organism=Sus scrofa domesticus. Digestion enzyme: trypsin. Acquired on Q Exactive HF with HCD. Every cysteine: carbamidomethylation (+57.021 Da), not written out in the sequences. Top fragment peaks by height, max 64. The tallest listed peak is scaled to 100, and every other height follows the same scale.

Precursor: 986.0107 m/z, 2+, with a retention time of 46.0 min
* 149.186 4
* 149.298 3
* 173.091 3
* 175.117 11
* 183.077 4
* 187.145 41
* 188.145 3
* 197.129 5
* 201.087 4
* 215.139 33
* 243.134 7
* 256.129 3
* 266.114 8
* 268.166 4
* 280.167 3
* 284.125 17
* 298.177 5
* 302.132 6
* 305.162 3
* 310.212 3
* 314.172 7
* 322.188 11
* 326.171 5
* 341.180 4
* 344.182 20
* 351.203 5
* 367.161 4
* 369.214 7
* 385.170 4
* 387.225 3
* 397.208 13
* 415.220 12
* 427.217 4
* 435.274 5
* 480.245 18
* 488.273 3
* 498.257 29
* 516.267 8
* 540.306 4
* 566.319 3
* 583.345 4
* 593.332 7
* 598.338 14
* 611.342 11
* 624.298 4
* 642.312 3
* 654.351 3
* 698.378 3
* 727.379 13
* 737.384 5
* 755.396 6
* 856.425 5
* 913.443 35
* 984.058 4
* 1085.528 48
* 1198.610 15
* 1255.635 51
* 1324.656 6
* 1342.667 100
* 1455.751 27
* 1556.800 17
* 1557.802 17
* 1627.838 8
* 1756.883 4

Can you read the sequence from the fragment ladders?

Precursor neutral mass is 1970.007 Da (m/z 986.0107, charge state 2+).

In the y series, reading runs from the C-terminus and begins at water plus a proton (19.018):
y1 175.117: +156.099 = R
y2 322.188: +147.071 = F
y3 435.274: +113.086 = L/I
y4 598.338: +163.064 = Y
y5 727.379: +129.041 = E
y6 856.425: +129.046 = E
y7 913.443: +57.018 = G
y9 1085.528: +172.085 = maybe A + T; order not shown
y10 1198.610: +113.082 = L/I
y11 1255.635: +57.025 = G
y12 1342.667: +87.032 = S
y13 1455.751: +113.084 = L/I
y14 1556.800: +101.049 = T
y15 1627.838: +71.038 = A
y16 1756.883: +129.045 = E
The last y ion falls 214.13 short of MH+, which corresponds to maybe L/I + T; order not shown

b ions in order from the N-terminus, measured from a proton (1.007):
b2 215.139: +214.132 = maybe L/I + T; order not shown
b3 344.182: +129.043 = E
b4 415.220: +71.038 = A
b5 516.267: +101.047 = T

Sequence with mass gaps: <gap 214.132>EATLSGL<gap 172.085>GEEYLFR. Read L as L or I.

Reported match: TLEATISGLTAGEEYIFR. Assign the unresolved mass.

214.132 Da is TL, whose residues add up to 214.132.
172.085 Da is TA, whose residues add up to 172.085.
Its calculated mass is 1970.000 Da, and the precursor gives 1970.007.

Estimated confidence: almost certain, 99%
Identified fragments: 173.091 [internal-AT] | 175.117 [y1] | 183.077 [internal-EA-H2O] | 187.145 [a2] | 197.129 [b2-H2O] | 201.087 [internal-EA] | 215.139 [b2] | 243.134 [internal-LE] | 305.162 [y2-NH3] | 314.172 [internal-LEA] | 322.188 [y2] | 326.171 [b3-H2O] | 344.182 [b3] | 387.225 [a4] | 397.208 [b4-H2O] | 415.220 [b4] | 435.274 [y3] | 488.273 [a5] | 498.257 [b5-H2O] | 516.267 [b5] | 598.338 [y4] | 611.342 [b6-H2O] | 698.378 [b7-H2O] | 727.379 [y5] | 755.396 [b8-H2O] | 856.425 [y6] | 913.443 [y7] | 1085.528 [y9] | 1198.610 [y10] | 1255.635 [y11] | 1324.656 [y12-H2O] | 1342.667 [y12] | 1455.751 [y13] | 1556.800 [y14] | 1557.802 [y14 iso1] | 1627.838 [y15] | 1756.883 [y16]